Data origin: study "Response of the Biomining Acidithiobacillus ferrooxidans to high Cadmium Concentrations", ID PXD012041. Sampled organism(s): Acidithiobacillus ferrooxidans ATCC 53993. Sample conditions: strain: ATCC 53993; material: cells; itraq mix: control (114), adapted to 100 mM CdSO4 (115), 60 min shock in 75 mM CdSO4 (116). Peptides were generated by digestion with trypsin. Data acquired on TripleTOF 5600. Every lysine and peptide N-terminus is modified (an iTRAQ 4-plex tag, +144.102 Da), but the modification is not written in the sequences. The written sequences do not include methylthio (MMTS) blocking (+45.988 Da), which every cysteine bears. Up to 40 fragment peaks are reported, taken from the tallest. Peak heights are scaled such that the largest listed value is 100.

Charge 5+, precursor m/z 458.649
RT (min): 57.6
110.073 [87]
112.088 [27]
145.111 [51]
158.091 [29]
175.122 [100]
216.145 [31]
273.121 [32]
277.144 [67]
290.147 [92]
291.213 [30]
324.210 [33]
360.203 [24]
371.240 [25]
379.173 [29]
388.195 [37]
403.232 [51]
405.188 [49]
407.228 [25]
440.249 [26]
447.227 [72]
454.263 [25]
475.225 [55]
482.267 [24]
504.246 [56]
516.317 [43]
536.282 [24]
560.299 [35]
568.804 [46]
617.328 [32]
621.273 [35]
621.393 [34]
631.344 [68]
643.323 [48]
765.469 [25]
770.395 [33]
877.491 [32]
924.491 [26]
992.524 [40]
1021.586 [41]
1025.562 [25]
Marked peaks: immonium H 110.073 | immonium R-17 112.088 | intact tag 145.111 | y1-17 158.091 | y1 175.122 | y2-17 273.121 | y2 290.147 | b4-17(2+) 324.210 | y3 403.232 | y4 516.317 | b8-17(2+) 560.299 | b8(2+) 568.804 | y5 631.344 | y7 924.491 | b7 1021.586 | y8 1025.562
Candidate sequences: {"ILHREIDDQTHRDIIDR": "99%"}
Elemental formula: C94[13C]3H161N32[15N]O31 | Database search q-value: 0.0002 | Protein match: ATP synthase subunit b (atpF, B5ER46) | Position in protein: 138-154 | Taxon: Acidithiobacillus ferrooxidans | Observed mass: 2288.209 Da | Order not fixed by the main ion series: I1-D7, H11-R12